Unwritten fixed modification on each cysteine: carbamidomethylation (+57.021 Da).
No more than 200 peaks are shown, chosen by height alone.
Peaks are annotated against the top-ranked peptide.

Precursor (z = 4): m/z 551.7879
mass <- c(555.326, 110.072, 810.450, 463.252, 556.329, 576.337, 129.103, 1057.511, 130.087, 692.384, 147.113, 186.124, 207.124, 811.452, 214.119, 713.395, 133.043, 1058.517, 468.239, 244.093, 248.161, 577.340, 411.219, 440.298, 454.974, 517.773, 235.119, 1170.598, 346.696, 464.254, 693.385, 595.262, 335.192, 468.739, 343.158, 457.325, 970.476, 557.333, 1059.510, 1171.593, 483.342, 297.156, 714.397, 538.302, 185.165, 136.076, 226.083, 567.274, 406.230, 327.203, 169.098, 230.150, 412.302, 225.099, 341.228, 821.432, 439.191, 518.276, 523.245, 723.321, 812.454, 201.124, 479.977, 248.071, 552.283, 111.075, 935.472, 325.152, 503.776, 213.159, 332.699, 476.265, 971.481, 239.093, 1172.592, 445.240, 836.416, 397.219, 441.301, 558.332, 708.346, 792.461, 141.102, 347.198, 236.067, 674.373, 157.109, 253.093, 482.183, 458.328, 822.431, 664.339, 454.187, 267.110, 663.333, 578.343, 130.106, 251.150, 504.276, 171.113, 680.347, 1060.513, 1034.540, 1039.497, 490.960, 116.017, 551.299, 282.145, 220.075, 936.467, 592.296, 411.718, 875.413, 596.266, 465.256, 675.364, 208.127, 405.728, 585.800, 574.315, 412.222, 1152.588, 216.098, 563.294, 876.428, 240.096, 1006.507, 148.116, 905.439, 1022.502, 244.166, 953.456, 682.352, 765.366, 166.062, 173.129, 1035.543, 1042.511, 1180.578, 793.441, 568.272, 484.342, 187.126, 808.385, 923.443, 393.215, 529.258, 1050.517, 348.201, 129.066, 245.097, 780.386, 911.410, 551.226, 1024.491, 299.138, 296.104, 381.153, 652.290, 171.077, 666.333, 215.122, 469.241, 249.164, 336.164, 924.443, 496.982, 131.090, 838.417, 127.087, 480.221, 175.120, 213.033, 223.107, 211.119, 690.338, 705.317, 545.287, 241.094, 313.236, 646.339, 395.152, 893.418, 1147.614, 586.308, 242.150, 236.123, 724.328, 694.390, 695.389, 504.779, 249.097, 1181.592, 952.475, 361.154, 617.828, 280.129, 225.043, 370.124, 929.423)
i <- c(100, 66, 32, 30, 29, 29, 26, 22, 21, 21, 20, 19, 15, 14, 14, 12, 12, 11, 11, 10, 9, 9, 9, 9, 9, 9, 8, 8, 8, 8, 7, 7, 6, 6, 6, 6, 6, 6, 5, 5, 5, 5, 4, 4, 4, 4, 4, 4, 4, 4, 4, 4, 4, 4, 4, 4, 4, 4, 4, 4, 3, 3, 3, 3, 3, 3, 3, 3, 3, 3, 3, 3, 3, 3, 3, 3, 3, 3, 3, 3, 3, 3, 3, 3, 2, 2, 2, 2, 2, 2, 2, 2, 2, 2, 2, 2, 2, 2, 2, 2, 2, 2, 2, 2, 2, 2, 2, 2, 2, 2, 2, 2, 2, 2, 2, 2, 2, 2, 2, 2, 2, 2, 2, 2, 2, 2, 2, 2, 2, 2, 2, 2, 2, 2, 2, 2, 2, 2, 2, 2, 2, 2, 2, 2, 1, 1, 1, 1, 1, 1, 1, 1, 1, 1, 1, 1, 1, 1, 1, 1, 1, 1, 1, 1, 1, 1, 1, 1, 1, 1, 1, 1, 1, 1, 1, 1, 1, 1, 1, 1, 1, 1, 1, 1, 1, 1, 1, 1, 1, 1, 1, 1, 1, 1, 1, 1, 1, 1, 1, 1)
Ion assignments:
147.11 y(1) +K
248.16 y(2) +T
335.19 y(3) +S
406.23 y(4) +A
463.25 y(5) +G
576.34 y(6) +L
713.40 y(7) +H
810.45 y(8) +P
405.73 y(8)^2
970.48 y(9) +C
1057.51 y(10) +S
529.26 y(10)^2
1170.60 y(11) +I
585.80 y(11)^2
341.23 b(3) +RAL
440.30 b(4) +V
555.33 b(5) +D
692.38 b(6) +H
346.70 b(6)^2
821.43 b(7) +E
411.22 b(7)^2
935.47 b(8) +N
468.24 b(8)^2
1034.54 b(9) +V
517.77 b(9)^2
1147.61 b(10) +I
574.32 b(10)^2
617.83 b(11)^2 +S
129.10 y(1)-H2O
130.09 y(1)-NH3
230.15 y(2)-H2O
445.24 y(5)-H2O
397.22 y(8)-NH3^2
952.48 y(9)-H2O
953.46 y(9)-NH3
1039.50 y(10)-H2O
1152.59 y(11)-H2O
923.44 y(17)-H2O^2
211.12 b(2)-NH3
538.30 b(5)-NH3
674.37 b(6)-H2O
675.36 b(6)-NH3
313.24 a(3)
412.30 a(4)
129.07 int. GA
171.11 int. LG
173.13 int. IS-CO
185.17 int. LV-CO
186.12 int. NV-CO
201.12 int. IS
207.12 int. PH-CO
213.16 int. LV
214.12 int. NV
216.10 int. GAS
220.08 int. SC-CO
225.10 int. DH-CO
226.08 int. EN-H2O
235.12 int. PH
242.15 int. LGA
244.09 int. EN
248.07 int. SC
249.10 int. HE-H2O
251.15 int. HL
253.09 int. DH
267.11 int. HE
327.20 int. NVI
348.20 int. PHL
361.15 int. ISC
381.15 int. HEN
395.15 int. CPH
476.27 int. PHLGA
480.22 int. HENV
482.18 int. SCPH
563.29 int. PHLGAS
110.07 imm. H
133.04 imm. C(cam)
111.08 imm. H isotope
130.11 y(1)-H2O isotope
131.09 y(1)-NH3 isotope
148.12 y(1) isotope
187.13 int. NV-CO isotope
208.13 int. PH-CO isotope
215.12 int. NV isotope
236.12 int. PH isotope
245.10 int. EN isotope
249.16 y(2) isotope
347.20 b(6)^2 isotope
411.72 b(7)^2 isotope
412.22 b(7)^2 2nd isotope
441.30 b(4) isotope
464.25 y(5) isotope
465.26 y(5) 2nd isotope
468.74 b(8)^2 isotope
469.24 b(8)^2 2nd isotope
518.28 b(9)^2 isotope
556.33 b(5) isotope
557.33 b(5) 2nd isotope
558.33 b(5) 3rd isotope
577.34 y(6) isotope
578.34 y(6) 2nd isotope
693.39 b(6) isotope
694.39 b(6) 2nd isotope
714.40 y(7) isotope
811.45 y(8) isotope
812.45 y(8) 2nd isotope
822.43 b(7) isotope
971.48 y(9) isotope
1035.54 b(9) isotope
1058.52 y(10) isotope
1171.59 y(11) isotope
1172.59 y(11) 2nd isotope
Putative IDs:
#1 RALVDHENVISCPHLGASTK (confidence 99%)
Modifications: only the fixed ones; Chemical formula: C93H154N30O30S; Theoretical neutral mass: 2203.1168 Da; Error: +2.6 ppm; Explained intensity: 81%; Protein match: D-3-phosphoglycerate dehydrogenase (PHGDH, O43175); Order not fixed by the main ion series: R1-L3

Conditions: This one is from Homo sapiens. Experimental condition: strain: HEK293T; material: cells; method: Q Exactive, data-dependent MS/MS. Fragmentation technique: HCD.